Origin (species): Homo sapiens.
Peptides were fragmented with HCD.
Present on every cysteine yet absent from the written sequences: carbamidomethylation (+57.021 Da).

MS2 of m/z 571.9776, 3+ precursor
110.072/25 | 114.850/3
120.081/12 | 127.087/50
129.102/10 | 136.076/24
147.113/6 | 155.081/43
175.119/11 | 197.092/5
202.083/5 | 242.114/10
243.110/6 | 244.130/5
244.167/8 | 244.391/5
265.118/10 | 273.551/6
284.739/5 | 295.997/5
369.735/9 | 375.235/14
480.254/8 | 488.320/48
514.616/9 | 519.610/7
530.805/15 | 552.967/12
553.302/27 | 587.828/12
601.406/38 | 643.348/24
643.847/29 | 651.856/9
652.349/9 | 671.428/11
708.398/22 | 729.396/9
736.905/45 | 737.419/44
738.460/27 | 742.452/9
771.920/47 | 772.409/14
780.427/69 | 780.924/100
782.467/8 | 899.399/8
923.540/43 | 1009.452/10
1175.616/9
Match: GPSGLQNHGQHLILSR, 99%
Modifications: none
Error: +2.3 ppm
Matched intensity: 71%
Cleavages seen: 13 of 15
Protein: Ligand-dependent corepressor (LCOR, Q96JN0)
Measured neutral mass: 1712.911 Da
Order taken from the database: G9-Q10, L14-S15
What each peak is: y(14)++ M+1 780.924, y(14)++ 780.427, a(2) 127.087, y(4) 488.320, y(14)-NH3++ 771.920, y(13)++ 736.905, y(8) 923.540, b(2) 155.081, y(5) 601.406, y(11)-NH3++ M+1 643.847, y(6) 738.460, immonium H 110.072, y(11)-NH3++ 643.348, y(12)++ 708.398, y(9)++ 530.805, y(3) 375.235, y(15)+++ 552.967, y(10)++ 587.828, y(1) 175.119, b(3) 242.114, y(6)++ 369.735, y(11)++ 651.856, internal QN 243.110